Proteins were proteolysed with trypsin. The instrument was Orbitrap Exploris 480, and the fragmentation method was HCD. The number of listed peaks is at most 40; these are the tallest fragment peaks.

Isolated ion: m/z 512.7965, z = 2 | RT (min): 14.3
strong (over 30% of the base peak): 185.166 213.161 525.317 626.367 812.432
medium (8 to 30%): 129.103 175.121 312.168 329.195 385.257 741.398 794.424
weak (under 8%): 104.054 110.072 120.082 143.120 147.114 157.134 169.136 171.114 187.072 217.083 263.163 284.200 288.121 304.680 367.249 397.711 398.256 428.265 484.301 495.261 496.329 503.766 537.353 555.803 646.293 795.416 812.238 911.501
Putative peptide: LVADTPVPGR (confident)
PTMs: none
Elemental formula: C45H77N13O14
Theoretical neutral mass: 1023.5713 Da
Precursor error: +7.0 ppm
Cleavages seen: 8 of 9
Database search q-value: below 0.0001
Observed mass: 1023.578 Da
Peak labels: {"internal VA-CO": 143.120, "internal VA": 171.114, "y1": 175.121, "a2": 185.166, "internal AD": 187.072, "b2": 213.161, "internal DT": 217.083, "y5^2+": 263.163, "b3": 284.200, "internal ADT": 288.121, "y6-H2O^2+": 304.680, "y3-NH3": 312.168, "y3": 329.195, "y8-H2O^2+": 397.711, "y4": 428.265, "y5": 525.317, "y6": 626.367, "y7": 741.398, "y8-H2O": 794.424, "y8": 812.432, "y9": 911.501}